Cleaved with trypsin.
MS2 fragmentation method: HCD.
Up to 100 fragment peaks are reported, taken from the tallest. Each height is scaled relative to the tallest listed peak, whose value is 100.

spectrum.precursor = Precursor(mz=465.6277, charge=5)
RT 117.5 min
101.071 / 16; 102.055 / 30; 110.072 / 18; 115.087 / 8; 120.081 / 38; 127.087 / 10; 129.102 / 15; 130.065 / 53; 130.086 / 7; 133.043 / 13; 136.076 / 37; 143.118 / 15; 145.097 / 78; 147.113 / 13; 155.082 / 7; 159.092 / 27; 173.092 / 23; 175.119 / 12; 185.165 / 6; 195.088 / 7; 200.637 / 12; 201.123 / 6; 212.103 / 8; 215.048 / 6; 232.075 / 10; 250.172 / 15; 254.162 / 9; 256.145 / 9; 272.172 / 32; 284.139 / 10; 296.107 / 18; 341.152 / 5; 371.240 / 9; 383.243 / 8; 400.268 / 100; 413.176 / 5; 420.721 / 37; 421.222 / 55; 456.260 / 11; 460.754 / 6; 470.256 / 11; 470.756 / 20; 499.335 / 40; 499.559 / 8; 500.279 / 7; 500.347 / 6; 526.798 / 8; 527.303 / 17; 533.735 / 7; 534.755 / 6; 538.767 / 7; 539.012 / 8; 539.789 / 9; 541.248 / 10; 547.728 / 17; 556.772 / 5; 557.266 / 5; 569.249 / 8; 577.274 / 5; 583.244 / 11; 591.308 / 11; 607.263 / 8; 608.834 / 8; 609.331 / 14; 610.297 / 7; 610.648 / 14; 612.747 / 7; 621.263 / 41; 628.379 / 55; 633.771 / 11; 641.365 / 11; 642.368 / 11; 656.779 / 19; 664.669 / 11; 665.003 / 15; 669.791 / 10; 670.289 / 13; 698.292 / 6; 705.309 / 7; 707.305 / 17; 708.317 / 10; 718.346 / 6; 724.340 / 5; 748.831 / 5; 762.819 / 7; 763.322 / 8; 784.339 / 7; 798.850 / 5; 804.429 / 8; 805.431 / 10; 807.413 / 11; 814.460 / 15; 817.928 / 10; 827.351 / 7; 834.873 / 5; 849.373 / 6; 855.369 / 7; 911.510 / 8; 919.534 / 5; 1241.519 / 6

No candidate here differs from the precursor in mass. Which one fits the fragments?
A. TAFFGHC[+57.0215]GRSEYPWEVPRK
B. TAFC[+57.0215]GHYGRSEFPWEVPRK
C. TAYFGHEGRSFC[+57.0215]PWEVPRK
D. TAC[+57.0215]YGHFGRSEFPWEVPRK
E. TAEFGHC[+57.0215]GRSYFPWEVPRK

Best fit: D
Matched b and y ions stand at 11 for A, 13 for B, 11 for C, 16 for D and 12 for E.

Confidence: very high, 99%
Interpreted peaks: 400.268 (y3); 145.097 (a2); 628.379 (y5); 499.335 (y4); 120.081 (F immonium); 136.076 (Y immonium); 102.055 (E immonium); 159.092 (W immonium); 173.092 (b2); 110.072 (H immonium); 707.305 (b12++); 814.460 (y6); 250.172 (y4++); 665.003 (y16+++ isotope); 129.102 (y1-H2O); 133.043 (C(cam) immonium); 147.113 (y1); 200.637 (y3++); 591.308 (y14+++); 633.771 (b11++); 456.260 (y7++); 664.669 (y16+++); 817.928 (y13++); 232.075 (int(AC[+57.0215])); 284.139 (int(PW)); 254.162 (int(PR)); 256.145 (int(PW-CO)); 383.243 (y3-NH3); 569.249 (b10++); 911.510 (y7); 130.086 (y1-NH3); 195.088 (int(GH)); 155.082 (b2-H2O)